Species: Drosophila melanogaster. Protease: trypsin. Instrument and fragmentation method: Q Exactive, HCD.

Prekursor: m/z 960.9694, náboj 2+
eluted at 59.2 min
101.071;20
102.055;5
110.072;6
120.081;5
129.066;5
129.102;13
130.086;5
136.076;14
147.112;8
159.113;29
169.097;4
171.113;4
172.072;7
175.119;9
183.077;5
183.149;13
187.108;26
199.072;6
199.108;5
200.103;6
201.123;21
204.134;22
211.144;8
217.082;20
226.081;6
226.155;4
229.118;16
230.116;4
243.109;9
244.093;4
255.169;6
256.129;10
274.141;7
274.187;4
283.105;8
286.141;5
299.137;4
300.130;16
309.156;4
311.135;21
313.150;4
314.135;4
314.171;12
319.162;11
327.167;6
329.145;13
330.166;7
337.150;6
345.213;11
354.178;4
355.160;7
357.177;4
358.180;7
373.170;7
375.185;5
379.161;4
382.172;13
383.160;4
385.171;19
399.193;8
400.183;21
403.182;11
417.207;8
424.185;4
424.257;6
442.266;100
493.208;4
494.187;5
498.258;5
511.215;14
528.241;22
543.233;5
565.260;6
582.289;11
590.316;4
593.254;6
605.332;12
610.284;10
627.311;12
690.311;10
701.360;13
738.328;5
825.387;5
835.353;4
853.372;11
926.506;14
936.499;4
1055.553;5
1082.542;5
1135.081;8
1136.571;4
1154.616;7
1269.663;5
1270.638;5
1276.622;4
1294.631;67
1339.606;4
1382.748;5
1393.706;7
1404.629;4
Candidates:
  DLGNQVPDTTQFYPPTK (0.99)
PTMs: none
Calculated monoisotopic mass: 1919.9265 Da
Precursor error: -1.2 ppm
Matched intensity: 44%
Bonds covered: 10 of 16
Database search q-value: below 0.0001
Precursor neutral mass: 1919.924 Da
Order not shown by the fragments: D1-L2, P7-D8, T9-F12, P15-T16
Explained peaks:
101.071 imm. Q
120.081 imm. F
129.102 y1-H2O
130.086 y1-NH3
136.076 imm. Y
147.112 y1
201.123 a2
229.118 b2
286.141 b3
300.130 int. GNQ
314.135 int. PDT
345.213 y3
382.172 b4-H2O
383.160 b4-NH3
400.183 b4
424.257 y4-H2O
442.266 y4
511.215 b5-NH3
528.241 b5
605.332 y5
610.284 b6-NH3
627.311 b6
690.311 int. PDTTQF
1082.542 y9
1276.622 y11-H2O
1294.631 y11
1393.706 y12